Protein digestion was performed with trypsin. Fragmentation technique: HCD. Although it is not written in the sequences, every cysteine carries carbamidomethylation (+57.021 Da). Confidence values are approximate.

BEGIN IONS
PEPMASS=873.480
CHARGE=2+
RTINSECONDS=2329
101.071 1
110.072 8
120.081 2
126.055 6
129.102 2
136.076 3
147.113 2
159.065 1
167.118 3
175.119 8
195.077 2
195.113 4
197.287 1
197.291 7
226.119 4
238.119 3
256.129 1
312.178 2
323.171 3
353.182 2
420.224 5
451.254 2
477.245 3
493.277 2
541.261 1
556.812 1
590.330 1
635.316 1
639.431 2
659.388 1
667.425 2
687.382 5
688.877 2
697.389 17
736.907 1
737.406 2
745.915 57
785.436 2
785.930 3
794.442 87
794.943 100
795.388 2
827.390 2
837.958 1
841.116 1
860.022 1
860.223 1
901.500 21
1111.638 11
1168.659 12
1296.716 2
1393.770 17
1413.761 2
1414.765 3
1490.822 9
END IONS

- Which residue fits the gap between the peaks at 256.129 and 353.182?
  The gap equals 97.053 and corresponds to proline (P), which has a residue mass of 97.053.

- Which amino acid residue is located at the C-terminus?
  R = arginine.

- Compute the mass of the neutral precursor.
  1744.945 Da, from (m/z − 1.00728) × 2.

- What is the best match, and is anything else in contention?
  ASPPPQGPLPGPPGALHR
Confidence: 99%

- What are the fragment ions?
  imm(Q) = 101.071, imm(H) = 110.072, int. PP-CO = 167.118, y1 = 175.119, int. PP = 195.113, int. PQ = 226.119, b3-H2O = 238.119, b3 = 256.129, y2 = 312.178, int. PPQ = 323.171, b4 = 353.182, int. PPPQ = 420.224, y9(2+) = 451.254, int. PPPQG = 477.245, int. PQGPL = 493.277, int. PPQGPL = 590.330, b7 = 635.316, y14-NH3(2+) = 688.877, y14(2+) = 697.389, y15-NH3(2+) = 737.406, y15(2+) = 745.915, y16-NH3(2+) = 785.930, y16(2+) = 794.442, y16(2+) iso1 = 794.943, y17(2+) = 837.958, y9 = 901.500, y11 = 1111.638, y12 = 1168.659, y13 = 1296.716, y14 = 1393.770, y15 = 1490.822

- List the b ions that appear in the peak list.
  b3, b4 and b7.